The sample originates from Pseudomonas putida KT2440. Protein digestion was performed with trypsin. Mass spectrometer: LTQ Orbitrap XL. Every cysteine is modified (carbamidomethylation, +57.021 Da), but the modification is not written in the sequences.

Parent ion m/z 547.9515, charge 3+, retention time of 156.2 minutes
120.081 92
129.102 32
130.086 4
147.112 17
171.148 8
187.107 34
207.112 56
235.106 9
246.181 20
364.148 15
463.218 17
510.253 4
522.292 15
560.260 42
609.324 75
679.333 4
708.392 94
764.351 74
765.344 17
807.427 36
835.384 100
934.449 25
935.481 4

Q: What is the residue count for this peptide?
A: Length: 15 residues.

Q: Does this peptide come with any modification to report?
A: The answer is no.

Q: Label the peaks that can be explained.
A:
  147.112 y1
  246.181 y2
  522.292 y4
  609.324 y5
  708.392 y6
  560.260 b5
  764.351 b7
  835.384 b8
  934.449 b9
  129.102 y1-H2O
  130.086 y1-NH3
  187.107 int. VS
  207.112 int. SF-CO
  235.106 int. SF
  364.148 int. SFE
  463.218 int. VSFE
  120.081 imm F

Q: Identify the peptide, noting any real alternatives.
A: RQMSGFGAVVSFEVK
Chance of being right: 0.99

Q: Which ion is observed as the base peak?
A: For m/z 835.384, the assignment is b8: the first 8 residues (RQMSGFGA), charge 1+.